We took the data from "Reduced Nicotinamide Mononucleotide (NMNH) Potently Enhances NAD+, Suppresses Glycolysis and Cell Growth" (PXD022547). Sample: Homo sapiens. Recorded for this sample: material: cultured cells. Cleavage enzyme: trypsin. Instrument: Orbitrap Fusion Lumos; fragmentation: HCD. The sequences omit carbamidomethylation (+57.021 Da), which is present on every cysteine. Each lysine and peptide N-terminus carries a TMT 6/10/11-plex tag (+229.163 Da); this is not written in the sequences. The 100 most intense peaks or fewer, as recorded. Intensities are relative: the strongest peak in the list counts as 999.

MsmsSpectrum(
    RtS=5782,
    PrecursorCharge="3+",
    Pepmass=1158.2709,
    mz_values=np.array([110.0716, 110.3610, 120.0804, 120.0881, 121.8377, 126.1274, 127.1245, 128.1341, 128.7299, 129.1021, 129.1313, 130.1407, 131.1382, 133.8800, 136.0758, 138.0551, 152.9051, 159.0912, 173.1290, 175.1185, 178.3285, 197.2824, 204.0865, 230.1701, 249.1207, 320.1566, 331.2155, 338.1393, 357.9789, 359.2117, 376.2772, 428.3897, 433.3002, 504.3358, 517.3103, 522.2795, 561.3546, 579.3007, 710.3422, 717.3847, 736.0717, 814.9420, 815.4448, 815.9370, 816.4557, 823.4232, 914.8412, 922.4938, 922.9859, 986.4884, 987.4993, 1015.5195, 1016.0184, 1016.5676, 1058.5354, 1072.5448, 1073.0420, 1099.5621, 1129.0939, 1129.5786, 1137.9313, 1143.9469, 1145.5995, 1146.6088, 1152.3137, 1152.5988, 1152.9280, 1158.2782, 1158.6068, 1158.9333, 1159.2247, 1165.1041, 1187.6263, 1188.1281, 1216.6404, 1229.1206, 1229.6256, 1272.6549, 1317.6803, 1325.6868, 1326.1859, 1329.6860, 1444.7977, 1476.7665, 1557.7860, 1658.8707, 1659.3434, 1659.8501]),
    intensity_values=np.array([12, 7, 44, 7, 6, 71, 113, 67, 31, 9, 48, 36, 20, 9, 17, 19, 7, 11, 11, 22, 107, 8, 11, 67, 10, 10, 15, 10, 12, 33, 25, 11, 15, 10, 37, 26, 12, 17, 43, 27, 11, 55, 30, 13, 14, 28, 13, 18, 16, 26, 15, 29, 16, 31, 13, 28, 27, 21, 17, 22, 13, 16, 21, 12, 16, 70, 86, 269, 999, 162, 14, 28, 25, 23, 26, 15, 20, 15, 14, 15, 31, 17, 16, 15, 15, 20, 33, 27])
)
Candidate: EYGMIYLGKDTNGENIAESLVAEGLATR
Match probability: 0.99
Precursor error: -1.5 ppm
Explained intensity: 79%
Bond coverage: 18 of 27
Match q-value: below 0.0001
Source protein: Staphylococcal nuclease domain-containing protein 1 (SND1, Q7KZF4)
Species: Homo sapiens
Stretches of unproven order: G8-D10, T11-N12, G13-E14, L20-V21, A22-E23, G24-T27
Interpreted peaks: 126.1274 is reporter ion; 127.1245 is reporter ion; 128.1341 is reporter ion; 129.1313 is reporter ion; 130.1407 is reporter ion; 131.1382 is reporter ion; 136.0758 is Y immonium; 175.1185 is y1; 230.1701 is tag ion; 331.2155 is a1; 359.2117 is b1; 517.3103 is y5; 522.2795 is b2; 579.3007 is b3; 710.3422 is b4; 717.3847 is y7; 814.9420 is b10^2; 815.4448 is b10^2+i; 823.4232 is b5; 922.4938 is b12^2; 986.4884 is b6; 987.4993 is b6+i; 1015.5195 is b14^2; 1016.0184 is b14^2+i; 1016.5676 is y10; 1072.5448 is b15^2; 1073.0420 is b15^2+i; 1099.5621 is b7; 1129.0939 is b16^2; 1145.5995 is y11; 1146.6088 is y11+i; 1152.5988 is parent-17^3; 1152.9280 is parent-17^3+i; 1158.2782 is parent^3; 1158.6068 is parent^3+i; 1158.9333 is parent^3+2i; 1187.6263 is y21^2; 1188.1281 is y21^2+i; 1216.6404 is y12; 1229.1206 is b18^2; 1229.6256 is b18^2+i; 1272.6549 is b19^2; 1325.6868 is y23^2; 1326.1859 is y23^2+i; 1557.7860 is y27^2